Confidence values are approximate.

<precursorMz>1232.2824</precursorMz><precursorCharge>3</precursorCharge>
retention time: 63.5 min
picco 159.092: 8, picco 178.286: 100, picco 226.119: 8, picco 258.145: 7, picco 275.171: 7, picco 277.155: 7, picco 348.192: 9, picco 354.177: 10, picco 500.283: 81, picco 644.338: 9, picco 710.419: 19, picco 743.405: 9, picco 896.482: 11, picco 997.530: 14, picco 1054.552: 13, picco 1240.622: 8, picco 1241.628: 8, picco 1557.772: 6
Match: LTTGDRVPVDGEITQGEAWLDEAMLTGEPIPQQK
Posterior probability: 0.90
Mass error: +1.6 ppm; Matched intensity: 63%; Protein: Copper-exporting P-type ATPase (copA, Q8XD24); Protein's organism: Escherichia coli; Measured neutral mass: 3693.825 Da; Stretches of unproven order: L1-R6, P8-D10, G11-E12, I13-L25, G27-E28, P29-I30, P31-Q32, Q33-K34
Assignments: Imm-W = 159.092; internal-PQ = 226.119; y2-NH3 = 258.145; y2 = 275.171; internal-PQQ = 354.177; y4 = 500.283; b6 = 644.338; y6 = 710.419; b7 = 743.405; y8 = 896.482; y9 = 997.530; b10 = 1054.552; b12 = 1240.622; b12 13C = 1241.628

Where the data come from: Species of origin: Escherichia coli. The study develops and validates false-discovery-rate estimation for protein-protein interactions identified by crosslinking mass spectrometry in E. coli. In this dataset, complexes affinity-purified from E. coli K12 strains with endogenously SPA-tagged RpoB, NusG or YacL were crosslinked with the photoactivatable crosslinker sulfo-SDA. Crosslinked peptides were separated by size exclusion and acquired per fraction in duplicate injections to map the binding site of YacL on RNA polymerase. Experimental condition: run type: fraction series; strain: K12; material: affinity pull-down eluate from cell lysate; genotype: SPA-tagged nusG; treatment: anti-FLAG pull-down, bait NusG; extract: sulfo-SDA crosslinked tryptic peptides, peptide size exclusion fraction; fraction: SEC fraction 06. The protease used was trypsin. The measurements were made on Orbitrap Fusion Lumos.